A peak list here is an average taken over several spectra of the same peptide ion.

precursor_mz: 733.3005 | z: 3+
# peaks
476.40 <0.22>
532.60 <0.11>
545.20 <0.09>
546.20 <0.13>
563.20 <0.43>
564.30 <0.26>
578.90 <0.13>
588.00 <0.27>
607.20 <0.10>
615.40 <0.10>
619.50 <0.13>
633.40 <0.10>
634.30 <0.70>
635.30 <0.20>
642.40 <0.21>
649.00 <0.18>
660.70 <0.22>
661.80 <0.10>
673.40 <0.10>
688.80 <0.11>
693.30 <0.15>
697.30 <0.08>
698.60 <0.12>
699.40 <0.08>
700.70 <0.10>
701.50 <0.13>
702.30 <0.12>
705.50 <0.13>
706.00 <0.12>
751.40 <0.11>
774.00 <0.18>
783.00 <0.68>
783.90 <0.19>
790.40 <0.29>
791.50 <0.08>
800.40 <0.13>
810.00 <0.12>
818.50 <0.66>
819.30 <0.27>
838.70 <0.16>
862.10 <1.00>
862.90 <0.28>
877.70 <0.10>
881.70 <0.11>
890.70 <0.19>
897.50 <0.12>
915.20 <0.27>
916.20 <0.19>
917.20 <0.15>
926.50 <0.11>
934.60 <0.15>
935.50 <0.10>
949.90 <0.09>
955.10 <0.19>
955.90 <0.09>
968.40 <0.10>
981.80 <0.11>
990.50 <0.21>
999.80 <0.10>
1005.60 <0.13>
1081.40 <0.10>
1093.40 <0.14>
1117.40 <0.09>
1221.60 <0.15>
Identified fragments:
476.40: y4
563.20: y5
634.30: y6
790.40: y8
1081.40: y11
642.40: y13++
1117.40: b10
783.00: b15++
862.10: b17++
890.70: b18++
955.10: b19++
968.40: b9-H2O
546.20: b5-H2O or y5-NH3
635.30: y6 isotope
791.50: y8 isotope
Best hit: TVM[Oxidation]SEMGYAMM[Oxidation]GSGVASGEDR [favoured, 65%]; alternatively TVMSEM[Oxidation]GYAMM[Oxidation]GSGVASGEDR [outside chance, 25%]; alternatively TVM[Oxidation]SEMGYAM[Oxidation]MGSGVASGEDR [outside chance, 5%]
The site of the modification is ambiguous.
Taxon: Escherichia coli

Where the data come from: Sample organism: Escherichia coli. Note that fragmentation was by CID. Fragments were measured at unit resolution, so match them within 0.5 m/z.